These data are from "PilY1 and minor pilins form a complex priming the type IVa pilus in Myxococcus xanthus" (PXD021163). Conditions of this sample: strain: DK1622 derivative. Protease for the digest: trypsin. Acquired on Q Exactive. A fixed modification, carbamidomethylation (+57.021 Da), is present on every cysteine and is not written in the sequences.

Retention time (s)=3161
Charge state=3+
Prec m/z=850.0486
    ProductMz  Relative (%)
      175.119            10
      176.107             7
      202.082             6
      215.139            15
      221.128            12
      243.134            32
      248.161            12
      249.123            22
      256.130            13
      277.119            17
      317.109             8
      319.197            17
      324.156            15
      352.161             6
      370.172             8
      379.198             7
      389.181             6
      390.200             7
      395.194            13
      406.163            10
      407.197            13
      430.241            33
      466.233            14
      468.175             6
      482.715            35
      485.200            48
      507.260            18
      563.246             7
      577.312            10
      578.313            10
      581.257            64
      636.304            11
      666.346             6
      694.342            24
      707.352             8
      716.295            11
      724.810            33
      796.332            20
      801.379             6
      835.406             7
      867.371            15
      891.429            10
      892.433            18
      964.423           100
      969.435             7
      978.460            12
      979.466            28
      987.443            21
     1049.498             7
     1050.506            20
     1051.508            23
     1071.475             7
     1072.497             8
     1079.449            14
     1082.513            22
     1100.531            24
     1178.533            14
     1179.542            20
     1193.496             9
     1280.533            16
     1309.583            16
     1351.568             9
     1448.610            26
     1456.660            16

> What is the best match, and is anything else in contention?
FTGTPPEAADIPASNDPACEGMATK
Confidence: 0.99

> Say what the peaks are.
964.423 y9, 581.257 internal PPEAAD, 485.200 internal PASND, 482.715 y9²⁺, 724.810 y14²⁺, 1448.610 y14, 1100.531 b11, 1082.513 b11-H2O, 249.123 b2, 987.443 b10, 796.332 y7, 507.260 y5, 319.197 y3, 1280.533 y12, 867.371 y8, 324.156 internal PPE, 1079.449 y10, 466.233 internal PPEAA, 407.197 b4, 256.130 internal GTP, 395.194 internal PPEA, 221.128 a2, 248.161 y2, 636.304 y6, 716.295 y14-NH3²⁺, 1193.496 y11, 1351.568 y13, 317.109 internal SND, 370.172 internal PASN, 969.435 b10-H2O, 1071.475 y21²⁺, 379.198 a4, 801.379 b8, 202.082 internal SN, 389.181 b4-H2O